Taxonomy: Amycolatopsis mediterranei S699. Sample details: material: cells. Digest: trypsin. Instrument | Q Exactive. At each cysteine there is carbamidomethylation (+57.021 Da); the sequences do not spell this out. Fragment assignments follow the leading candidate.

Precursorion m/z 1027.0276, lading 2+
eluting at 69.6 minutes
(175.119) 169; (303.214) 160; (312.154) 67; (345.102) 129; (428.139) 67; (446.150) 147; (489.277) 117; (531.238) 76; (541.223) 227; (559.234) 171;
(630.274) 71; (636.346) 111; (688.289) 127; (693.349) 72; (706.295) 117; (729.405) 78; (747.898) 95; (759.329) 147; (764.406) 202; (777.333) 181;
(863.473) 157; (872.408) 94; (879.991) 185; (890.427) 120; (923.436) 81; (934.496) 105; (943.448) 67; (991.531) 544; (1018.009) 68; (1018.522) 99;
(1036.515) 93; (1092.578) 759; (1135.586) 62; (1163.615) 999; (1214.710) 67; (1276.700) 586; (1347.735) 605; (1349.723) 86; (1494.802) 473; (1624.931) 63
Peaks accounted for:
175.119: y1+
303.214: y2+
345.102: b4+
428.139: b5-H2O+
446.150: b5+
489.277: y4+
531.238: a6+
541.223: b6-H2O+
559.234: b6+
636.346: y5+
688.289: b7-H2O+
706.295: b7+
747.898: y14++
759.329: b8-H2O+
764.406: y6+
777.333: b8+
863.473: y7+
872.408: b9-H2O+
890.427: b9+
943.448: b10-H2O+
991.531: y9+
1018.009: precursor-H2O++
1092.578: y10+
1163.615: y11+
1276.700: y12+
1347.735: y13+
1494.802: y14+
Best candidate: GGDDTLFALATGAVQFGEKR
Probability correct: 90%
Close rivals: none close
Molecular formula: C90H141N25O30 | Theoretical neutral mass: 2052.0276 Da | Precursor mass error: +6.3 ppm | Intensity explained: 86% | Bonds covered: 14 of 19 | Protein match: Large ribosomal subunit protein bL27 (rpmA, A0A9R0P377) | Precursor neutral mass: 2052.041 Da | Residues whose order the peaks leave open: G1-D4, G12-A13, G17-E18